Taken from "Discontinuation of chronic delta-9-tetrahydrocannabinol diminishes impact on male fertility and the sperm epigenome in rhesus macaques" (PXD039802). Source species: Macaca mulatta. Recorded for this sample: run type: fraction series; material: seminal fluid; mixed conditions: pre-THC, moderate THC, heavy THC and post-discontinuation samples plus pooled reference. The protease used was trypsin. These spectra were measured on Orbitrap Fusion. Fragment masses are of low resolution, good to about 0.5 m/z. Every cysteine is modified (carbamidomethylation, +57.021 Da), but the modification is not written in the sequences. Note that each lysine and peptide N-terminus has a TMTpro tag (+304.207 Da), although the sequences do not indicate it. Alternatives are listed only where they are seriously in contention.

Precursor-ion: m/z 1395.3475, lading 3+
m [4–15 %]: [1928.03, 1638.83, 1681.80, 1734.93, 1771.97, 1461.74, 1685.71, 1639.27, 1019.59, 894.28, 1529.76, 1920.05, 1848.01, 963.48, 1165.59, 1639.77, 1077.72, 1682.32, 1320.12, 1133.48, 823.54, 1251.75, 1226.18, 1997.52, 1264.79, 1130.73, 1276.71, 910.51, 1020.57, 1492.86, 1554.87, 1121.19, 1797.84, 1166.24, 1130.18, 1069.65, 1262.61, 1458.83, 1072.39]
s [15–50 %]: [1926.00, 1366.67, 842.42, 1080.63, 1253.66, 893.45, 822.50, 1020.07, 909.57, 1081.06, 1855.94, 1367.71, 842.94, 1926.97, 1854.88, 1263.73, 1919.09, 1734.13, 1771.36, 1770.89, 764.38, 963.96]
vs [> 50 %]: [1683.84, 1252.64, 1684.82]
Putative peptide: IADAFSPASVDNQLNAQLVAGNPGYNPYVECQDSVR
Certainty: firm, 99%
Not ruled out: none
Elemental formula: C175[13C]7H280N48[15N]2O61S
Precursor error: -0.8 ppm
Intensity explained: 70%
Bonds covered: 19 of 35
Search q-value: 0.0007
Observed mass: 4183.021 Da
Residues the ladder does not order: I1-F5, P7-A8, S9-V10, D11-N12, Q13-L14, P23-G24, P27-V29, C31-R36
Peak labels: 764.38 (y6), 893.45 (y7), 1252.64 (y10), 1366.67 (y11), 1529.76 (y12), 1683.84 (y14), 842.42 (y14^2), 1797.84 (y15), 1854.88 (y16), 1926.00 (y17), 963.48 (y17^2), 1069.65 (y19^2), 1133.48 (y20^2), 1226.18 (y22^2), 1681.80 (y31^2), 822.50 (b5), 909.57 (b6), 1077.72 (b8), 1263.73 (b10), 1492.86 (b12), 1848.01 (b15), 1919.09 (b16), 1080.63 (b18^2), 1130.18 (b19^2), 1165.59 (b20^2), 1121.19 (b19-H2O^2), 823.54 (b5 13C), 894.28 (y7 13C), 910.51 (b6 13C), 1253.66 (y10 13C), 1264.79 (b10 13C), 1367.71 (y11 13C), 1684.82 (y14 13C), 1855.94 (y16 13C), 1920.05 (b16 13C), 1926.97 (y17 13C)